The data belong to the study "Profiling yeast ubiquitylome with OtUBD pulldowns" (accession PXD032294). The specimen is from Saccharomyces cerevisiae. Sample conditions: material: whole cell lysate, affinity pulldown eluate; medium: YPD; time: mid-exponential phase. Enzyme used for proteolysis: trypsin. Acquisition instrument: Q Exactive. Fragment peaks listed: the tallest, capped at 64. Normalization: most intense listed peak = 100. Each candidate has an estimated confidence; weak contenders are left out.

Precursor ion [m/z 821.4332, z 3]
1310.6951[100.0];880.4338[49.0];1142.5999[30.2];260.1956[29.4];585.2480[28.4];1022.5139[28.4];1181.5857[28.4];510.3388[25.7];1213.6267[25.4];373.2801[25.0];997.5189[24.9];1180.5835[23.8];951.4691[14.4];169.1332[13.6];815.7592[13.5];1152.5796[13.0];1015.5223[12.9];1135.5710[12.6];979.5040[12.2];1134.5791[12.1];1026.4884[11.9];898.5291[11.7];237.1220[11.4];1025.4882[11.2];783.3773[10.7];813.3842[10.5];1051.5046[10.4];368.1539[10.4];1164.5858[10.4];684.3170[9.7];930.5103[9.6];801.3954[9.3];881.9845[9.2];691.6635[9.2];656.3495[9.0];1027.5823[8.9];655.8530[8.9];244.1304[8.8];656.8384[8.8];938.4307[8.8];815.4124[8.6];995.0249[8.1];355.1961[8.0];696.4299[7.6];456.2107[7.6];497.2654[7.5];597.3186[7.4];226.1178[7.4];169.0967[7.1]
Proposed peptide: ETDKEVVLTHPADETTSVHILK
Assignment confidence: confident, 99%
Alternative assignments: nothing close
Modified residues: none | Chemical formula: C107H176N28O38 | Calculated monoisotopic mass: 2461.2700 Da | Precursor error: +3.1 ppm | Share of listed intensity explained: 61% | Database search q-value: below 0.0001 | Protein: Glucose-6-phosphate 1-epimerase (YMR099C, Q03161) | Location: 5-26 | Organism: Saccharomyces cerevisiae | Residues whose order the peaks leave open: E1-K4, L8-T9, S17-V18, L21-K22
Assigned peaks: 260.1956 = y(2) | 373.2801 = y(3) | 510.3388 = y(4) | 696.4299 = y(6) | 898.5291 = y(8) | 1027.5823 = y(9) | 1142.5999 = y(10) | 1213.6267 = y(11) | 1310.6951 = y(12) | 655.8530 = y(12)^2+ | 930.5103 = y(17)^2+ | 995.0249 = y(18)^2+ | 801.3954 = b(7) | 1015.5223 = b(9) | 1152.5796 = b(10) | 456.2107 = b(4)-H2O | 585.2480 = b(5)-H2O | 684.3170 = b(6)-H2O | 783.3773 = b(7)-H2O | 997.5189 = b(9)-H2O | 1134.5791 = b(10)-H2O | 1135.5710 = b(10)-NH3 | 815.4124 = precursor-H2O^3+ | 815.7592 = precursor-NH3^3+ | 169.0967 = PA internal | 244.1304 = DK internal | 656.3495 = y(12)^2+ 13C